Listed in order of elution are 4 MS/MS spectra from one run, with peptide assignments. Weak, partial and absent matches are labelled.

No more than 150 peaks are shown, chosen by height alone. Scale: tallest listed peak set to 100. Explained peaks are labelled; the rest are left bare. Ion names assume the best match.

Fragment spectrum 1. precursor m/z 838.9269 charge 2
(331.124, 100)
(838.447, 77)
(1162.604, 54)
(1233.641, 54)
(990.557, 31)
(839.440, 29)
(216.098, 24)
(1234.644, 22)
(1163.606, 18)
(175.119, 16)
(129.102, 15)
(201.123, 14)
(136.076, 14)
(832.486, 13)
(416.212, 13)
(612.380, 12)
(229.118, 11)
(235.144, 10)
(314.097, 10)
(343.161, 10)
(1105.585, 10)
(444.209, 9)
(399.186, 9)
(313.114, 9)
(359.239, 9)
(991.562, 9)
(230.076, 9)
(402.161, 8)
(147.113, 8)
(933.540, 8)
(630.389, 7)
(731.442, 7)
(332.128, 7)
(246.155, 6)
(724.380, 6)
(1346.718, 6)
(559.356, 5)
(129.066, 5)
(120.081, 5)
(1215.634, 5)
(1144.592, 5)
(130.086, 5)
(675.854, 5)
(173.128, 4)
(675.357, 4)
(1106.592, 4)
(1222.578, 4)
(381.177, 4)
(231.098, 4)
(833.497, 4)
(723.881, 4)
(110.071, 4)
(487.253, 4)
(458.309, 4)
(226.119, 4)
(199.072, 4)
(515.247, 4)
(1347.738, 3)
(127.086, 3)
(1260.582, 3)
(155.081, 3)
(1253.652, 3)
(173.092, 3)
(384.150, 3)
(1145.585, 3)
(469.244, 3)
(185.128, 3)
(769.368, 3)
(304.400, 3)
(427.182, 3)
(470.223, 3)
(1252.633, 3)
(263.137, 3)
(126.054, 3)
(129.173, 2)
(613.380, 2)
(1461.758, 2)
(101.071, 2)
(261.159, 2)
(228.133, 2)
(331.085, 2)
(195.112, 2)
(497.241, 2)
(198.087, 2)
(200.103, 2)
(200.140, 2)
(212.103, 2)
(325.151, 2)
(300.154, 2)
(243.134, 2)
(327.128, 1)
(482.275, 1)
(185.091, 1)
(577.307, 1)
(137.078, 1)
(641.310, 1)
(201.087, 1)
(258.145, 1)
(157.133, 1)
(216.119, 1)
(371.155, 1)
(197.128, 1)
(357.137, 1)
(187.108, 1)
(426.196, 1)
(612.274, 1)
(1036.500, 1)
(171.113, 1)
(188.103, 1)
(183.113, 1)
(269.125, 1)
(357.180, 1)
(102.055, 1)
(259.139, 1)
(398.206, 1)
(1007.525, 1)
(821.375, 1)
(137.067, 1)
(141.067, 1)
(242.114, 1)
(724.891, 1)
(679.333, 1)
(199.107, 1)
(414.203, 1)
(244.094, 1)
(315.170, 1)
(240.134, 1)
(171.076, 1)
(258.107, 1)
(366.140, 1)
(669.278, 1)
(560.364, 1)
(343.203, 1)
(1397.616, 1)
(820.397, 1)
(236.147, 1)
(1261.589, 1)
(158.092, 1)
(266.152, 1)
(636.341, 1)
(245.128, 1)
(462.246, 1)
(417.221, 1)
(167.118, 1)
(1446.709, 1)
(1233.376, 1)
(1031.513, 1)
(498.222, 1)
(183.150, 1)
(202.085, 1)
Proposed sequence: not identified

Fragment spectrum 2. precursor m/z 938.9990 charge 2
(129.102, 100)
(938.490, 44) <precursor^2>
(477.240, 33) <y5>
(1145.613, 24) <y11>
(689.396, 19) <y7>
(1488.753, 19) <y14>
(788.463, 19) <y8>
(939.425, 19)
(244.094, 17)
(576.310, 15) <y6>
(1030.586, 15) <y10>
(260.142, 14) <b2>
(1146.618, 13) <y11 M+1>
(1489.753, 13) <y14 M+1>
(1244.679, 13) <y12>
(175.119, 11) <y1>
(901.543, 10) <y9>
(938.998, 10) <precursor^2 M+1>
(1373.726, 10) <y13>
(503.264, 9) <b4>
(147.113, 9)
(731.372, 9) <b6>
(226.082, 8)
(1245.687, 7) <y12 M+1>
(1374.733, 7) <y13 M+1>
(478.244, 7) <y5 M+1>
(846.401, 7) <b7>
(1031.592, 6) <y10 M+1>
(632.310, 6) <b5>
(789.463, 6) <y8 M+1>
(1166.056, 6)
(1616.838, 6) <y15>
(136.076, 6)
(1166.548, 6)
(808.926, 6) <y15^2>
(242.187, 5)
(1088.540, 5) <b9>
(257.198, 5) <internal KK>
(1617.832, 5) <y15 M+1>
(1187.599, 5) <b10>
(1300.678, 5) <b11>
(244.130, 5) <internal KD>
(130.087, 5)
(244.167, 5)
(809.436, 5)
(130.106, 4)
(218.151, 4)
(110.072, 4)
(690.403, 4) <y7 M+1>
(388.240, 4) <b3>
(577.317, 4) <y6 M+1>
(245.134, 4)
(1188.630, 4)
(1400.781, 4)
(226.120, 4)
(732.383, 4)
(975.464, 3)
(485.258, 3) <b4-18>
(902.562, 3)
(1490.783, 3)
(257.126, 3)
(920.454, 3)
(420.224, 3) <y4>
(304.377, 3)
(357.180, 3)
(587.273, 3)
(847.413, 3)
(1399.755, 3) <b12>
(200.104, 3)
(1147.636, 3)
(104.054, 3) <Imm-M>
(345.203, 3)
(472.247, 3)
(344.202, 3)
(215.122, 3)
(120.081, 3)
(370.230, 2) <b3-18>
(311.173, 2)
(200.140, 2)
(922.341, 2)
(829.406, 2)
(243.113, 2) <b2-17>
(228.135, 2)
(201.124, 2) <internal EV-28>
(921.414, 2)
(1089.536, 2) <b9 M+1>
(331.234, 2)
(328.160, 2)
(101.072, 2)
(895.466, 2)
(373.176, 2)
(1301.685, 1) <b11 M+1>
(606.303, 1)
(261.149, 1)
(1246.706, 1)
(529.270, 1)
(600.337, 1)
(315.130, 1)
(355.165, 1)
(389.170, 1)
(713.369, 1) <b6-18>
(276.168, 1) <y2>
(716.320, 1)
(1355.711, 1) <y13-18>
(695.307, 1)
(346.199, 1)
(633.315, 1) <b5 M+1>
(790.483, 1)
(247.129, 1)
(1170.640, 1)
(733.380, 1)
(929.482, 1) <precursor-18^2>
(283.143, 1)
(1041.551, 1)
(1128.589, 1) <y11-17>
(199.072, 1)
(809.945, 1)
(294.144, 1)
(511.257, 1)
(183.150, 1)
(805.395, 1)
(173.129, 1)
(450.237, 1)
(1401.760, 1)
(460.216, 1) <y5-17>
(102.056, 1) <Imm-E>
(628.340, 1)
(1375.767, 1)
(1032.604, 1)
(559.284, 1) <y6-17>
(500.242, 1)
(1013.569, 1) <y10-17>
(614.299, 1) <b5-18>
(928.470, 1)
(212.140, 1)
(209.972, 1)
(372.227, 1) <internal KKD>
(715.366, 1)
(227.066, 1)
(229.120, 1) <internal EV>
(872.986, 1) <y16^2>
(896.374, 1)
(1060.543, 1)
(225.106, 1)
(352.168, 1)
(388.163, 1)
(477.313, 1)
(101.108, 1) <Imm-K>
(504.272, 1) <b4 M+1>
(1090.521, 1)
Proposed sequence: MKKDEVDEIVLVGGSTR as its M+1 isotope
ID confidence: very high
Also possible: n/a
Chemical formula: C79H138N22O28S | Calculated mass: 1874.9772 Da | Bond coverage: 15 of 16 | Residues whose order the peaks leave open: G14-S15

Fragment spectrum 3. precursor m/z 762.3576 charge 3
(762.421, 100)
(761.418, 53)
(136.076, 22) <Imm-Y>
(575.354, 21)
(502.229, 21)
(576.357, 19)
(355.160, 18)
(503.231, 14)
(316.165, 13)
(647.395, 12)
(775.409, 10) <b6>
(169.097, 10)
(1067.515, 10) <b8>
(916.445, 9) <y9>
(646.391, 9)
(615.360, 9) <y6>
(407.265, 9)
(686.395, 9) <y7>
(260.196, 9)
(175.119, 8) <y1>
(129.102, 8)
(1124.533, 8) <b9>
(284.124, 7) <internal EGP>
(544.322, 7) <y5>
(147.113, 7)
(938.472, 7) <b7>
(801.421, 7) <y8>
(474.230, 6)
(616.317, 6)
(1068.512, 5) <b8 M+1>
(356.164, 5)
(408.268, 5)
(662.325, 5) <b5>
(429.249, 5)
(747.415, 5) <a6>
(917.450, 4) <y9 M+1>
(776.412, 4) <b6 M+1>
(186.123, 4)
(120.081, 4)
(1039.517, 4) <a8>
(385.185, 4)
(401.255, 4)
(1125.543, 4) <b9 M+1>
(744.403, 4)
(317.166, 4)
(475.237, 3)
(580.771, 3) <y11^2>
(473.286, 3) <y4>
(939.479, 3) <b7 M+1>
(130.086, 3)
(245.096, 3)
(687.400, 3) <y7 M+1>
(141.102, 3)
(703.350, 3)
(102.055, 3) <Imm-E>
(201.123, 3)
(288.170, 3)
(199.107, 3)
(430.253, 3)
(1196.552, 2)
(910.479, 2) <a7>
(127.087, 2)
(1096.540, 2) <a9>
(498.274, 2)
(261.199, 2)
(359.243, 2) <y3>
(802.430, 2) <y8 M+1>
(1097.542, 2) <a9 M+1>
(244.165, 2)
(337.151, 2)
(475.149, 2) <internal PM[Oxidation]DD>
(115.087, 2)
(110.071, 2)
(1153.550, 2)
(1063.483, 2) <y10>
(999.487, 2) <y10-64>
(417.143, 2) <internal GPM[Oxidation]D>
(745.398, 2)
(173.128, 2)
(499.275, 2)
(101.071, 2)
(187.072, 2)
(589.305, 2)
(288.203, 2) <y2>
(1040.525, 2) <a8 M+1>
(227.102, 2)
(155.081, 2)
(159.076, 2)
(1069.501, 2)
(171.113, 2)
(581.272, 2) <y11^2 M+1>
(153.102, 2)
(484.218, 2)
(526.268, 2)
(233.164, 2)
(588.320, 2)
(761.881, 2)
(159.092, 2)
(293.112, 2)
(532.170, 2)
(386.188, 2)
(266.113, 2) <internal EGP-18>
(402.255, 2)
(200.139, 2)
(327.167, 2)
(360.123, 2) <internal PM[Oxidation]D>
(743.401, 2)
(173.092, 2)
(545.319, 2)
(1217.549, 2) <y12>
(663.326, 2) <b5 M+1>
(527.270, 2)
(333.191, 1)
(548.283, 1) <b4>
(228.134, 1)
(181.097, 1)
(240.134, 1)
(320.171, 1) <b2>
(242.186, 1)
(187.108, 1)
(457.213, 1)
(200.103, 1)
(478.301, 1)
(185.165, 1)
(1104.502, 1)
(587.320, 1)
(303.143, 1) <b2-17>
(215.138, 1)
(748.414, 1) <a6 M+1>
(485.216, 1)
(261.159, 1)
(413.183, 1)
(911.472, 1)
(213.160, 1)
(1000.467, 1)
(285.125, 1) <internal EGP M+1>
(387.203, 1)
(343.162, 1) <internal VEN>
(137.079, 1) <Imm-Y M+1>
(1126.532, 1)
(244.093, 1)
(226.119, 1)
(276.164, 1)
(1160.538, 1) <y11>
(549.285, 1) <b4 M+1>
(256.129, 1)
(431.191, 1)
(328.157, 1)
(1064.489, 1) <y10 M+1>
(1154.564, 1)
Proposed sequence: YRVENLYEGPM[Oxidation]DDAAANAIR as its M+1 isotope
ID confidence: very high
Also possible: n/a
Chemical formula: C97H150N28O34S | Calculated mass: 2283.0590 Da | Bond coverage: 17 of 19 | Residues whose order the peaks leave open: Y1-R2, V3-E4

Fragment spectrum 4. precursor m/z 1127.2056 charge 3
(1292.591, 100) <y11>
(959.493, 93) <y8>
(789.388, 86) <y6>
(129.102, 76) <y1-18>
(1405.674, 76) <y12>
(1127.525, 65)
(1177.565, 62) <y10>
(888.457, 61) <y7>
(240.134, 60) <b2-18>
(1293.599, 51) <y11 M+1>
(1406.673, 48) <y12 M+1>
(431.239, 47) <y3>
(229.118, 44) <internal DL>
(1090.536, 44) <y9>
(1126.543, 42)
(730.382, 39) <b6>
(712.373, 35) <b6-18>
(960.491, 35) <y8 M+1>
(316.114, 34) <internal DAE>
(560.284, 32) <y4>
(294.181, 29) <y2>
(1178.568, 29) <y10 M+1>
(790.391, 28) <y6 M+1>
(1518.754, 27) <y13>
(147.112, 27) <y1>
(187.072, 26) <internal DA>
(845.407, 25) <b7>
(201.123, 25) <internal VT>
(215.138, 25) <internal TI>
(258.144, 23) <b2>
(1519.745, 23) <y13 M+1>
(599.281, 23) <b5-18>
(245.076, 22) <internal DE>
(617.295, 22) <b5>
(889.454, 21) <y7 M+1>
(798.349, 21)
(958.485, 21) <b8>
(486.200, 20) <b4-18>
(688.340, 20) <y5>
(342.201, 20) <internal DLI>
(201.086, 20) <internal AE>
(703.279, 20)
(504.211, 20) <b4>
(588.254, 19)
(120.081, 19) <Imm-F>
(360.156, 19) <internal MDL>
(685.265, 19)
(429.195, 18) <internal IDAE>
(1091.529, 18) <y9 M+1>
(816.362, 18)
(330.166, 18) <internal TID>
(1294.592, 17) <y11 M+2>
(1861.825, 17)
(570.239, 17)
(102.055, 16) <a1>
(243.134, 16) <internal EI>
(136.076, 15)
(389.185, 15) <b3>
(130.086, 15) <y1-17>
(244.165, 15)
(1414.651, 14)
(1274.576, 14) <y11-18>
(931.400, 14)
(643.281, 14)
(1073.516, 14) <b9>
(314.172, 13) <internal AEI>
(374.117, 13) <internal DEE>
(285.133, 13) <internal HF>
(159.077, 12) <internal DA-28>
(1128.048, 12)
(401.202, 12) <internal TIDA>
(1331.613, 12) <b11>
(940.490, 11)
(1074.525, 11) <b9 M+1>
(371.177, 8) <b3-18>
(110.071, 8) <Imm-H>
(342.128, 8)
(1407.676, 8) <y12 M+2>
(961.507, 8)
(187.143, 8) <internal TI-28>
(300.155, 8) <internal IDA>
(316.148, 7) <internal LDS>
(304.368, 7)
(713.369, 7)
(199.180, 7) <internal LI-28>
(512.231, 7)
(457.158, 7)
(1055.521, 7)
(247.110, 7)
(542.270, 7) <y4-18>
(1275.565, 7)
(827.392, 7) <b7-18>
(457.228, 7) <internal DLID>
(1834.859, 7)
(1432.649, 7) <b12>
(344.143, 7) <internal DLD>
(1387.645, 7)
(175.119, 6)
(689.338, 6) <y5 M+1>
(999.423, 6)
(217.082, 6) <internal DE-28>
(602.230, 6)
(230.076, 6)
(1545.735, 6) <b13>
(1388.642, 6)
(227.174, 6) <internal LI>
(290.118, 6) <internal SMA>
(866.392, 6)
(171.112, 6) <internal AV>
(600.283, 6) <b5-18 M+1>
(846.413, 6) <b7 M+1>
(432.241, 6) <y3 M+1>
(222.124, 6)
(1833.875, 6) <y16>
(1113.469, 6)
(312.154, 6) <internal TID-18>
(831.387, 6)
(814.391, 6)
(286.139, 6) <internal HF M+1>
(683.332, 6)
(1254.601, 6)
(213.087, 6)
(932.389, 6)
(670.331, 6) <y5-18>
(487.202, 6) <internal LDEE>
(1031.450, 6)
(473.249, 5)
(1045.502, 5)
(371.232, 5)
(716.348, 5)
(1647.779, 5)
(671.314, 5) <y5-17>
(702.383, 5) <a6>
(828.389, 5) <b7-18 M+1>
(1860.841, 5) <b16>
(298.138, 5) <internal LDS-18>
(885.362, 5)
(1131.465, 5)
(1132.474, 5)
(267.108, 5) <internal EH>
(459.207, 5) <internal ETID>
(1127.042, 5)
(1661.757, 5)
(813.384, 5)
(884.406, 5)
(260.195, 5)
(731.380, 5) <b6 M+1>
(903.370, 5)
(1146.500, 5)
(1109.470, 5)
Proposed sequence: EKMDLIDLDEETIDAEILDSMAVTQEHFK as its M+1 isotope
ID confidence: very high
Also possible: n/a
Chemical formula: C145H232N34O54S2 | Calculated mass: 3377.5895 Da | Bond coverage: 24 of 28 | Residues whose order the peaks leave open: E1-K2, D14-E16

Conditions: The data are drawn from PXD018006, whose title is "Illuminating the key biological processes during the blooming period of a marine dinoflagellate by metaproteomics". Sample organism: Prorocentrum donghaiense. Sample details: material: cells (field phytoplankton); setting: coastal sea, dinoflagellate bloom area; extract: tryptic peptides, high-pH reversed-phase fraction. Proteins were digested with trypsin. How were the spectra acquired? On Q Exactive HF, using HCD.